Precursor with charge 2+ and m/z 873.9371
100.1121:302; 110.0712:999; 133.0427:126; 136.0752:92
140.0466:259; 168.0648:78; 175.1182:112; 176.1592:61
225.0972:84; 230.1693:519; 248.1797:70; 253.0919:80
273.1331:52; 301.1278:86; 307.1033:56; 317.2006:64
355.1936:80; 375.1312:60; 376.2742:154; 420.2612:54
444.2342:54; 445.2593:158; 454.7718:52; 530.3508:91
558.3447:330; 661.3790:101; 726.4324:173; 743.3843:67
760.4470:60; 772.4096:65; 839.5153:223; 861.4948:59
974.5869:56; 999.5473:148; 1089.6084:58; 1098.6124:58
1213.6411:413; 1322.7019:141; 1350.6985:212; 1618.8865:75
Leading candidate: [TMT6plex]-SQLPALC[Carbamidomethyl]VDHYTN, 0.99
Modified residues: a TMT 6/10/11-plex tag on the N-terminus and carbamidomethylation on C7 | Calculated mass: 1745.8610 Da | Error: -0.8 ppm | Intensity explained: 69% | Backbone bonds with an ion: 9 of 12 | Peptide ends: one end was not made by the enzyme | Order not shown by the fragments: P4-A5, Y11-N13
Fragment matches: immonium H (110.0712), immonium C(cam) (133.0427), immonium Y (136.0752), internal-DH-CO (225.0972), cleaved tag (230.1693), internal-DH (253.0919), internal-HY-CO (273.1331), internal-HY (301.1278), b1 (317.2006), internal-C[Carbamidomethyl]VD (375.1312), b2 (445.2593), a3 (530.3508), b3 (558.3447), b5 (726.4324), b6 (839.5153), b7 (999.5473), b8 (1098.6124), b9 (1213.6411), a10 (1322.7019), b10 (1350.6985)

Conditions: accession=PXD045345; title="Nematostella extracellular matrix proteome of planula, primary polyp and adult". Sample from Nematostella vectensis. Digested with trypsin. The peptides were measured on Q Exactive.